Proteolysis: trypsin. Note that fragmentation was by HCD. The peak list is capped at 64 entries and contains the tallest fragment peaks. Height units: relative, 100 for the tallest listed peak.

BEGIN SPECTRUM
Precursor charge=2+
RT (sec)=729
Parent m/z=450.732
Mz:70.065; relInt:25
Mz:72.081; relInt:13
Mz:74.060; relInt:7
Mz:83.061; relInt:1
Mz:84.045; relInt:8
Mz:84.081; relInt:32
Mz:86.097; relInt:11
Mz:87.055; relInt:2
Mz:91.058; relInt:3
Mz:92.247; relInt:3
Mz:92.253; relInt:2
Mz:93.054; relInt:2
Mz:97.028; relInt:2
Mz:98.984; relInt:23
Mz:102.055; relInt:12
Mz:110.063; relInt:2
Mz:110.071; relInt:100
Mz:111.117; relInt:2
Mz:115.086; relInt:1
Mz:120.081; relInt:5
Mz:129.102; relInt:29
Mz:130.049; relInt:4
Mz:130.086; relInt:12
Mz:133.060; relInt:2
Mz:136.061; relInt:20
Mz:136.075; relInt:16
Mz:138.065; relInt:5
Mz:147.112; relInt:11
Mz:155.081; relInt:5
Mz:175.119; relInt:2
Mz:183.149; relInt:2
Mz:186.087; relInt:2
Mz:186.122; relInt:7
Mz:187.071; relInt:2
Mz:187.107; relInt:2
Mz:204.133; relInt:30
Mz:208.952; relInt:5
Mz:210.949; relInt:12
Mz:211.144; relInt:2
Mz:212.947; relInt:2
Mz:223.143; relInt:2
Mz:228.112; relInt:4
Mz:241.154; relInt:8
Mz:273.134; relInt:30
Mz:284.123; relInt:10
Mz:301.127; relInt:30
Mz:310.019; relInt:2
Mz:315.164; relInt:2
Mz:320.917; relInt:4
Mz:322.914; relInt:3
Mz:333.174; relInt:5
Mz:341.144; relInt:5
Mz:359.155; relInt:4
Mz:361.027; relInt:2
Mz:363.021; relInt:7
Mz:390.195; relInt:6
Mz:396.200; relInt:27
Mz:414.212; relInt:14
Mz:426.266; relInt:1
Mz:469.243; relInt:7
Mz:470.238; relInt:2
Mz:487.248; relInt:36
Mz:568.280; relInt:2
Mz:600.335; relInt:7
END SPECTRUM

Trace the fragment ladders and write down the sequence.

For the precursor at m/z 450.732 in charge state 2+, the neutral mass is 899.449 Da.

y ions: C-terminus first, starting mass water plus a proton (19.018):
y1 147.112: +128.094 = K
y2 204.133: +57.021 = G
y3 333.174: +129.041 = E
y4 390.195: +57.021 = G
y5 487.248: +97.053 = P
y6 600.335: +113.087 = L/I
Beyond the last y ion, up to the whole peptide (MH+): 300.12 = a gap consistent with H + Y, or N + W

b-ion series, N-terminus onward, starting at 1.007 (a proton):
b2 301.127: +300.120 = a gap consistent with H + Y, or N + W
b3 414.212: +113.085 = L/I
b5 568.280: +154.068 = a gap consistent with G + P
Step from the last b ion to MH+ less water: 314.17 = a gap consistent with K + W

Sequence with mass gaps: [gap 300.120]LPGEGK. L = Leu or Ile.

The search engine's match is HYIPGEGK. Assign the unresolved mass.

- HY: calculated 300.122, observed 300.120
Whole peptide: calculated 899.450 Da, measured 899.449.

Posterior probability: 99%
Ion assignments: 110.071 = immonium H; 487.248 = y5; 84.081 = immonium K-NH3; 273.134 = a2; 301.127 = b2; 204.133 = y2; 129.102 = y1-H2O; 396.200 = b3-H2O; 70.065 = immonium P; 136.075 = immonium Y; 414.212 = b3; 102.055 = immonium E; 130.086 = y1-NH3; 147.112 = y1; 86.097 = immonium L/I; 284.123 = int. PGE; 84.045 = immonium E-H2O; 469.243 = y5-H2O; 186.122 = y2-H2O; 600.335 = y6; 390.195 = y4; 341.144 = int. PGEG; 333.174 = y3; 155.081 = int. PG; 315.164 = y3-H2O; 187.071 = int. GE; 568.280 = b5; 183.149 = int. IP-CO; 187.107 = y2-NH3; 211.144 = int. IP